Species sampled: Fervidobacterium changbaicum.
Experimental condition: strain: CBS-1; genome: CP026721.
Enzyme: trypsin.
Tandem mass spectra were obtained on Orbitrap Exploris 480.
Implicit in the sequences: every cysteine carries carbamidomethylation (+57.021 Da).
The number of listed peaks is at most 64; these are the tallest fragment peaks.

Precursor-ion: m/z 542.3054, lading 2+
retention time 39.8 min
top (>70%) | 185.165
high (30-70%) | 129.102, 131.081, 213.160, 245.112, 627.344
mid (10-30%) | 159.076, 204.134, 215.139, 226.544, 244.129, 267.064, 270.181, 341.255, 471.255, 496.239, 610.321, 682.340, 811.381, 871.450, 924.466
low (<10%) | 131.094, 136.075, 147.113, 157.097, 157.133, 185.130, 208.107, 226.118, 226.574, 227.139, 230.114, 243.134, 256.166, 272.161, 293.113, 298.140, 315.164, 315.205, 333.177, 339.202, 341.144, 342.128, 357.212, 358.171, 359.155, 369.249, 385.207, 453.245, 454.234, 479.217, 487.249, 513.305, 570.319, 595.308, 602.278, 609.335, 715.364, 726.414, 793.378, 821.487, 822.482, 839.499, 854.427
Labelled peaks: y2 +PE = 245.112, y3 +N = 359.155, y4 +K = 487.249, y5 +D = 602.278, y6 +I = 715.364, y8 +GV = 871.450, b2 +LV = 213.160, b3 +G = 270.181, b4 +V = 369.249, b8 = 839.499, y3-H2O = 341.144, y3-NH3 = 342.128, y8-NH3 = 854.427, b8-H2O = 821.487, a2 = 185.165, a4 = 341.255, int. VGV = 256.166, int. IDK = 357.212, int. DKN = 358.171, int. GVID = 385.207, int. IDKN = 471.255
Candidates:
1. LVGVIDKNPE: 0.99
Modified residues: none
Chemical formula: C48H82N12O16
Monoisotopic mass: 1082.5972 Da
Mass error: -0.9 ppm
Share of listed intensity explained: 42%
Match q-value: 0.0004
Source protein: NADP-binding protein (CBS1_07510, A0ABX5QTJ1)
Taxon: Fervidobacterium changbaicum